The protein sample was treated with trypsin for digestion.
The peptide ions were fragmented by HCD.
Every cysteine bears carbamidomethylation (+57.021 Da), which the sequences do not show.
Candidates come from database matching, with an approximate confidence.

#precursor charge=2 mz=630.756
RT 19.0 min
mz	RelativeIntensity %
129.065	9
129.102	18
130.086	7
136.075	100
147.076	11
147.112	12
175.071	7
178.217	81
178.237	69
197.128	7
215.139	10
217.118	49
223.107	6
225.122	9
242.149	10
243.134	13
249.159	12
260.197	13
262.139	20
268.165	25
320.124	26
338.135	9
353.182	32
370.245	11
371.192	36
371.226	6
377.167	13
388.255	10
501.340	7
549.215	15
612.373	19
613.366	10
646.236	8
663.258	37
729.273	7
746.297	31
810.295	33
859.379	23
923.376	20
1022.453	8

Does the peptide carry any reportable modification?
Yes, it has oxidation on M5.

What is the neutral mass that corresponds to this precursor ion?
(m/z − 1.00728) × 2 = 1259.497 Da.

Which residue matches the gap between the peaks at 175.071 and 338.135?
The step is 163.064; tyrosine (Y) has residue mass 163.063 and matches it.

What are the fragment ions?
- 147.112: y1 +K
- 262.139: y2 +D
- 377.167: y3 +D
- 549.215: y5 +GD
- 663.258: y6 +N
- 810.295: y7 +M[+15.9949]
- 923.376: y8 +L
- 175.071: b2 +SS
- 338.135: b3 +Y
- 129.102: y1-H2O
- 130.086: y1-NH3
- 646.236: y6-NH3
- 746.297: y7-CH4SO
- 859.379: y8-CH4SO
- 320.124: b3-H2O
- 147.076: a2
- 136.075: Y immonium

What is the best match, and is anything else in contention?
{"SSYLM[+15.9949]NGDDDK": "high"}

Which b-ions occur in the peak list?
b2 and b3.

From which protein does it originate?
rRNA biogenesis protein RRP5 (RRP5, F4J8K6), residues 1530 to 1540 (shared; other genes: 4).